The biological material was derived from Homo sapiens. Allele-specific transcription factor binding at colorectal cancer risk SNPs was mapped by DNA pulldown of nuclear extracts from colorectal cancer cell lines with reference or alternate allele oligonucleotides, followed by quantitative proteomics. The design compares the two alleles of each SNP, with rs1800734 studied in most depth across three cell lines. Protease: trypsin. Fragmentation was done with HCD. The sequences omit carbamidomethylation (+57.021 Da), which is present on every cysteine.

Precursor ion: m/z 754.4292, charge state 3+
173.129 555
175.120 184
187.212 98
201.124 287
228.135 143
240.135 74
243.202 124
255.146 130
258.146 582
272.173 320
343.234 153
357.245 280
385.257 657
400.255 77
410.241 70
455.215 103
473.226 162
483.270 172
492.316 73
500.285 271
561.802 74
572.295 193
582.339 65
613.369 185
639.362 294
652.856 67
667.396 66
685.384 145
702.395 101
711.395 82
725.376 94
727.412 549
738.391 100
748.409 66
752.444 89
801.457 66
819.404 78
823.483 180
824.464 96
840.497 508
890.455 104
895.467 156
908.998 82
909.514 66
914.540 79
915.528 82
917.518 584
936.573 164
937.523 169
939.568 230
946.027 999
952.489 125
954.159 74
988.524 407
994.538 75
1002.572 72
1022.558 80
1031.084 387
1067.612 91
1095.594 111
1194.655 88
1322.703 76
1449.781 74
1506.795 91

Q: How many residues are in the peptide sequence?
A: Peptide length = 21 residues.

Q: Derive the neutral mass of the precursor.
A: Neutral mass = 3 × (m/z − 1.00728) = 2260.266 Da.

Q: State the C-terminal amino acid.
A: R, that is, arginine.

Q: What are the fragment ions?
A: {"175.120": "y1 +R", "272.173": "y2 +P", "385.257": "y3 +I", "500.285": "y4 +D", "613.369": "y5 +I", "727.412": "y6 +N", "840.497": "y7 +L", "939.568": "y8 +V", "917.518": "y16++", "946.027": "y17++ +G", "1002.572": "y18++ +L", "1031.084": "y19++ +G", "201.124": "b2 +SL", "258.146": "b3 +G", "1095.594": "b11", "1194.655": "b12 +V", "1322.703": "b13 +Q", "711.395": "b14++ +V", "255.146": "y2-NH3", "639.362": "y11-H2O++", "908.998": "y16-NH3++", "937.523": "y17-NH3++", "1022.558": "y19-NH3++", "240.135": "b3-H2O", "410.241": "b5-H2O", "652.856": "b13-H2O++", "702.395": "b14-H2O++", "173.129": "a2", "228.135": "int. VQ"}

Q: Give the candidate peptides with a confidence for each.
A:
- SLGLGPGERVEVQVLNIDIPR (almost certain)

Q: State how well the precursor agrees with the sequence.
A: The error is +5.2 ppm, given a calculated m/z of 754.4253.